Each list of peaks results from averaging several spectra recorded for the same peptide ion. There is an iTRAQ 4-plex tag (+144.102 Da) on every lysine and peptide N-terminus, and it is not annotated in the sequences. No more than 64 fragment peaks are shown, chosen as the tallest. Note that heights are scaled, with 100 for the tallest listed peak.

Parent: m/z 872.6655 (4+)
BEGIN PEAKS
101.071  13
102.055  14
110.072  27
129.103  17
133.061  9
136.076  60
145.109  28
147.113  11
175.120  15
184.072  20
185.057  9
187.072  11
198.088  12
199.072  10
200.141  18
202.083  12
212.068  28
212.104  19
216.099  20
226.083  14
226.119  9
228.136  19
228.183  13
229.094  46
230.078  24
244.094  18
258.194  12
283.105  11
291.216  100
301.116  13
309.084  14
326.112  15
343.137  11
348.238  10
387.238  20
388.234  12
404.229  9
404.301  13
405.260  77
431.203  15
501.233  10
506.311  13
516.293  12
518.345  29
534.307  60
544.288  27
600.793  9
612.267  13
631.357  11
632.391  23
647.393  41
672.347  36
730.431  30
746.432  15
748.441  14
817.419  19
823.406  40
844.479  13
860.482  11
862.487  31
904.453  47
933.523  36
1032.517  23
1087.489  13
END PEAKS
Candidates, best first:
  GDNLQNGENLQSGENLQSGENLQSGENLQTR - 90%
Chemical formula: C136[13C]3H227N46[15N]O58 | Monoisotopic mass: 3486.6329 Da | Bonds covered: 9 of 30 | Protein: Protein PFF0380w (PFF0380w, C6KSS5) | Protein's organism: Plasmodium falciparum
What each peak is: 175.120 = y1, 404.229 = y3, 631.357 = y5, 817.419 = y7, 904.453 = y8, 1032.517 = y9, 431.203 = b3, 544.288 = b4, 672.347 = b5, 516.293 = a4, 101.071 = immonium Q, 102.055 = immonium E, 145.109 = intact tag

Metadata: The sample was sourced from Plasmodium falciparum. Fragmentation technique: HCD.